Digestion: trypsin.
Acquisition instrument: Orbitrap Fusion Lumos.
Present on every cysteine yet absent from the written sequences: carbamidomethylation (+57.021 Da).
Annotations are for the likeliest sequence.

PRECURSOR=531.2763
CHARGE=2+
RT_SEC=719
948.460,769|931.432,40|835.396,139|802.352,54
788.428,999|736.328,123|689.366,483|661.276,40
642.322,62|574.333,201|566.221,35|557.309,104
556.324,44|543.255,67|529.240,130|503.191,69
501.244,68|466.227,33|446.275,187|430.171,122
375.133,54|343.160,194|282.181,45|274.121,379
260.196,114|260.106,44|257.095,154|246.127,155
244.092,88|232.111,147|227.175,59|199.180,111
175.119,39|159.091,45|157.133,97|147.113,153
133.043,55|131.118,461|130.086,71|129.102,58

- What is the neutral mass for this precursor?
  That works out to 1060.538 Da: (m/z − 1.00728) × 2.

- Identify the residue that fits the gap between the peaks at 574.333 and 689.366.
  gap=115.033; residue=aspartate (D); residue mass=115.027

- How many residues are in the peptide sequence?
  8 residues long.

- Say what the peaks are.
  y(1) +K 147.113, y(2) +L 260.196, y(3) +W 446.275, y(4) +Q 574.333, y(5) +D 689.366, y(6) +V 788.428, y(7) +C 948.460, b(2) +LC 274.121, b(6) 802.352, y(1)-H2O 129.102, y(1)-NH3 130.086, y(4)-H2O 556.324, y(4)-NH3 557.309, y(7)-NH3 931.432, a(2) 246.127, int CV-CO 232.111, int DQ 244.092, int CV 260.106, int VDQ 343.160, int CVD 375.133, int DQW 430.171, int CVDQ 503.191, int VDQW 529.240, int DQWL 543.255, C(cam) immonium 133.043, W immonium 159.091

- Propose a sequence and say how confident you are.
  LCVDQWLK (99%)